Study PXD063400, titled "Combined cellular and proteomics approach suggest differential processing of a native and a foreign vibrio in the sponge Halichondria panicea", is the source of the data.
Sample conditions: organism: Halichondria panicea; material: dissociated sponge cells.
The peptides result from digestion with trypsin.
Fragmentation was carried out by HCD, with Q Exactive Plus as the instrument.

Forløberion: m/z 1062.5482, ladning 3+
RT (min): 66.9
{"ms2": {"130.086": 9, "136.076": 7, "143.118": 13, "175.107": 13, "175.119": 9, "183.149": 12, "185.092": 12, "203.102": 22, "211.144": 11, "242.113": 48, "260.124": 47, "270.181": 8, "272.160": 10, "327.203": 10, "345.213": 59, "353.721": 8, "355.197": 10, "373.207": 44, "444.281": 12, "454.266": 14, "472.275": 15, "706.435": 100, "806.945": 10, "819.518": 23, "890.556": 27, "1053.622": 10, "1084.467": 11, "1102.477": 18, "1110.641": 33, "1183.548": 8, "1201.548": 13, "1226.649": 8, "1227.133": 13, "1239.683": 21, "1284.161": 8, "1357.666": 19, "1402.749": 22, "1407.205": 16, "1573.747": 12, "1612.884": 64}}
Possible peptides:
- TTGIVFDSGDGVSHTVPIYEGYALPHAIIR, probability 50%
- TTGIVFDSGDGVSHTVPIYEGYALPHAILR, probability 50%
These differ only by I and L, which have the same mass.
Interpreted peaks (top candidate):
  175.119 y1
  706.435 y6
  353.721 y6^2
  819.518 y7
  890.556 y8
  1053.622 y9
  1110.641 y10
  1239.683 y11
  1402.749 y12
  1612.884 y14
  806.945 y14^2
  1407.205 y26^2
  203.102 b2
  260.124 b3
  373.207 b4
  472.275 b5
  1573.747 b16
  1357.666 b26^2
  185.092 b2-H2O
  242.113 b3-H2O
  355.197 b4-H2O
  454.266 b5-H2O
  175.107 a2
  345.213 a4
  444.281 a5
  183.149 PI-CO internal
  211.144 PI internal
  270.181 GIV internal
  272.160 TGI internal
  136.076 Imm-Y